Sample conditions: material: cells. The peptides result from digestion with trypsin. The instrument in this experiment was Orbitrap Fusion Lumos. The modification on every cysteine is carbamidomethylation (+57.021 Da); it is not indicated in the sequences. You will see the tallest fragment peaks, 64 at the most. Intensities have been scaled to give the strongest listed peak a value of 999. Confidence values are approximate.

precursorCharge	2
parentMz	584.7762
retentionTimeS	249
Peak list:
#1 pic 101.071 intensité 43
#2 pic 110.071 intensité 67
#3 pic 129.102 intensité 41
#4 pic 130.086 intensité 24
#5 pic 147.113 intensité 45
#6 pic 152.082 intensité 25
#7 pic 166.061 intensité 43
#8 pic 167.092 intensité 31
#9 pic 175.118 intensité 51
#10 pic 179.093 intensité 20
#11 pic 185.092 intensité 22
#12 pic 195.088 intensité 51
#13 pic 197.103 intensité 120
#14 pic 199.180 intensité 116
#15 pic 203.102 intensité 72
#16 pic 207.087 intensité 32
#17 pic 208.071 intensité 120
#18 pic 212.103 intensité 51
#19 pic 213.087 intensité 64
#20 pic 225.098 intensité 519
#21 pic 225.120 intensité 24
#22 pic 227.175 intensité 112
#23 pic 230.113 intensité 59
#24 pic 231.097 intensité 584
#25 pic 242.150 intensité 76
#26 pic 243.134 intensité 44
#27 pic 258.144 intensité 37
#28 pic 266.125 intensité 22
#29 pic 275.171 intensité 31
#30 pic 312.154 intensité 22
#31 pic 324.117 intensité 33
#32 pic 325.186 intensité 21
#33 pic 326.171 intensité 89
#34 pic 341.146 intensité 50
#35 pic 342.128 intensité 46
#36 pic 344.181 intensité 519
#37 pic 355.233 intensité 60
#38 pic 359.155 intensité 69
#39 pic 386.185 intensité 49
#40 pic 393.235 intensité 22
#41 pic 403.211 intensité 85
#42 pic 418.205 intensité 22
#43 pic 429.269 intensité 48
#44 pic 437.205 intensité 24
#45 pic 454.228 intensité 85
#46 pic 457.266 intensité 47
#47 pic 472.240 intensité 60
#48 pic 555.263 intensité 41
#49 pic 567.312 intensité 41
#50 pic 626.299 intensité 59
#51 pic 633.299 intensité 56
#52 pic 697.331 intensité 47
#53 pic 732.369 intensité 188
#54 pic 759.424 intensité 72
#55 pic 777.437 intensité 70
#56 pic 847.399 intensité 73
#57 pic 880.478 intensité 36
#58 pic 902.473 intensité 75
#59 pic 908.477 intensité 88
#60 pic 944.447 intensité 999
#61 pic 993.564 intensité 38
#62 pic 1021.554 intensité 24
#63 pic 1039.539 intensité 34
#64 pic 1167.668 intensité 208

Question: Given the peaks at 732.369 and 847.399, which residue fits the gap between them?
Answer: A residue mass of 115.027, that of aspartate (D), matches the observed gap of 115.030.

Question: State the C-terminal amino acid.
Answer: Arginine (R)

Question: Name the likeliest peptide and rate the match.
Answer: SHPDVTEPMR
Estimated confidence: firm

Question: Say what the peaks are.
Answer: 110.07 (imm(H)), 175.12 (y1), 197.10 (a2), 207.09 (b2-H2O), 225.10 (b2), 312.15 (int. PDV), 386.19 (y3-NH3), 403.21 (y3), 633.30 (y5), 732.37 (y6), 847.40 (y7), 944.45 (y8)

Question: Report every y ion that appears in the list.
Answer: y1, y3, y5, y6, y7 and y8.

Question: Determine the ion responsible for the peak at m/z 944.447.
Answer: Ion: y8. m/z: 944.447. Corresponds to the last 8 residues (PDVTEPMR), charge 1+.